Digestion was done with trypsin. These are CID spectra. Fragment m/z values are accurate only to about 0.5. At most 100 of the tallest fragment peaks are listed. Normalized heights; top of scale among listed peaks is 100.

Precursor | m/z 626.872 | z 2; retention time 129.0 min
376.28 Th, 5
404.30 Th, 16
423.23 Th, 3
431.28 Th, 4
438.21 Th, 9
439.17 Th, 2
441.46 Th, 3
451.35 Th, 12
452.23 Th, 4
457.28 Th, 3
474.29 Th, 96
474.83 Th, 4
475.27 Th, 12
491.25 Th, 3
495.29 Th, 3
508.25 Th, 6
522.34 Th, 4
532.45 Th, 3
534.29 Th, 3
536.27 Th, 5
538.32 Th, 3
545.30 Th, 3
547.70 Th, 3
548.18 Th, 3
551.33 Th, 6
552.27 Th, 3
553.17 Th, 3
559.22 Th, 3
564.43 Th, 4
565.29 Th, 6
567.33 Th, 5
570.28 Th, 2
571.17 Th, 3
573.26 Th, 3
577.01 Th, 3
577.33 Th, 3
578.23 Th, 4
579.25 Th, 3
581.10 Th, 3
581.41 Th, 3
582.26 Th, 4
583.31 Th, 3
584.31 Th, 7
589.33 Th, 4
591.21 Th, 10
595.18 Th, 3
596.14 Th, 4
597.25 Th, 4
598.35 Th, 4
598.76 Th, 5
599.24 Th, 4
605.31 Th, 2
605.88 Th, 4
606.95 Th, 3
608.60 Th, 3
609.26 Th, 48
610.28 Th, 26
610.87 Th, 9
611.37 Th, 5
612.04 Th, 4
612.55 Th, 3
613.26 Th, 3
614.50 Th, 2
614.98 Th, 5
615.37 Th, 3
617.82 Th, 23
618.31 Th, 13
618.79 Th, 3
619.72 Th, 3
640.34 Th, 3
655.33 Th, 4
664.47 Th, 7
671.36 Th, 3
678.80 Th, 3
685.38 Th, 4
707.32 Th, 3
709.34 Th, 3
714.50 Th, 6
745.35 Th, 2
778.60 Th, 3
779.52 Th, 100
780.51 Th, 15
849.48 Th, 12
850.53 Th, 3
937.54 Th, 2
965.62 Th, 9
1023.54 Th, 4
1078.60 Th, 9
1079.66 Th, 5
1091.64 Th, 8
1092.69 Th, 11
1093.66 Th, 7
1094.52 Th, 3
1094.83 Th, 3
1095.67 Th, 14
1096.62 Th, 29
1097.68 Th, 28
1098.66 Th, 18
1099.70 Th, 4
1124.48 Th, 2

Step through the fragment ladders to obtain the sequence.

For precursor m/z 626.872 and charge 2+: neutral mass 1251.729 Da.

y series (read from the C-terminus; start 19.018, water plus a proton):
y? 474.29: +455.27 = a gap, not read here
y? 589.33: +115.04 = D
y? 849.48: +260.15 = possibly E + M, or F + L/I, or L/I + M(+15.99), or P + Y (order not shown)
From: last y ion; to: whole peptide (MH+); difference: 403.26 = V with the terminal +304.21

b ladder, starting at 1.007 for a proton, read from the N-terminus:
b1 404.30: +403.29 = V with the terminal +304.21
b2 551.33: +147.03 = F
b3 664.47: +113.14 = L/I
b4 779.52: +115.05 = D
b5 965.62: +186.10 = W
b6 1078.60: +112.98 = L/I
From the final b ion to the full peptide (MH+, water subtracted): 156.13 = R

The spectrum matches (tmtpro)-VFLDWLR, whose calculated mass is 1251.730 Da. The masses do not tell L from I, so that choice is not read from the ladders.

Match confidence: secure, 98%
Assigned peaks: 779.52 -> b4, 474.29 -> y3, 617.82 -> precursor-H2O++, 404.30 -> b1, 780.51 -> b4 isotope, 849.48 -> y6, 965.62 -> b5, 1078.60 -> b6, 664.47 -> b3, 551.33 -> b2, 376.28 -> a1, 1079.66 -> b6 isotope, 589.33 -> y4, 685.38 -> y5-NH3, 850.53 -> y6 isotope, 552.27 -> b2 isotope, 457.28 -> y3-NH3